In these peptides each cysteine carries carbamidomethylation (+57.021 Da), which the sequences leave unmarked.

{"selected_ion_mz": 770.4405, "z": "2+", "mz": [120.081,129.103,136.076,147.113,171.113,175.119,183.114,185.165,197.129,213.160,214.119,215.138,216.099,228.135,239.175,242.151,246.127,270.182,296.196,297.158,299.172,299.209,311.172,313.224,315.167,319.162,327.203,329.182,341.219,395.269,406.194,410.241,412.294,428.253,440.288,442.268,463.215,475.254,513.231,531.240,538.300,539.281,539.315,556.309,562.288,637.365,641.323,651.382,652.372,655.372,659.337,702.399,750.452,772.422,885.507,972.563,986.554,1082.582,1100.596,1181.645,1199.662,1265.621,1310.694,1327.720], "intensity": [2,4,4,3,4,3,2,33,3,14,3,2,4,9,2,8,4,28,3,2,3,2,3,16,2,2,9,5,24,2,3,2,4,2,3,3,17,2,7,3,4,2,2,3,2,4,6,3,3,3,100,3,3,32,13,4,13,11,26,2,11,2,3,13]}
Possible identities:
  VIGAVNTIIPVGSGDK (0.99)
Modified residues: none
Chemical formula: C68H118N18O22
Theoretical neutral mass: 1538.8668 Da
Mass error: -0.2 ppm
Explained intensity: 86%
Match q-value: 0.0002
From protein: Pentafunctional AROM polypeptide (SMACR_02366, A0A8S8ZL03)
Organism: Sordaria macrospora
Measured neutral mass: 1538.866 Da
Stretches of unproven order: V1-I2, G14-D15
Assigned peaks:
129.103 y1-H2O
147.113 y1
171.113 int. IG
185.165 a2
197.129 int. PV
213.160 b2
214.119 int. VN
215.138 int. TI
216.099 int. NT
228.135 int. GAV
242.151 int. IGA
270.182 b3
297.158 int. VNT-H2O
311.172 int. NTI-H2O
313.224 a4
315.167 int. VNT
319.162 y3
329.182 int. NTI
341.219 b4
406.194 y4
412.294 a5
428.253 int. VNTI
440.288 b5
442.268 int. NTII
463.215 y5
513.231 int. PVGSGD
562.288 y6
637.365 b7-H2O
641.323 y7-H2O
659.337 y7
750.452 b8-H2O
772.422 y8
885.507 y9
986.554 y10
1082.582 y11-H2O
1100.596 y11
1181.645 y12-H2O
1199.662 y12
1310.694 y14-NH3
1327.720 y14

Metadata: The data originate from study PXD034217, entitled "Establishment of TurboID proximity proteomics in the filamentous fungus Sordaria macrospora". Derived from Sordaria macrospora. Conditions of this sample: material: mycelium; medium: Sordaria Westergaard's medium with 50 nM biotin and 40 mg/L arginine; time: 4 days growth; treatment: biotin boost 10 µM, 30 min; extract: biotin affinity purification (Strep-Tactin). Protease: trypsin. The instrument used was Q Exactive HF. These are deconvoluted peaks, so an ion of higher charge, the precursor included, can appear at its 1+ m/z.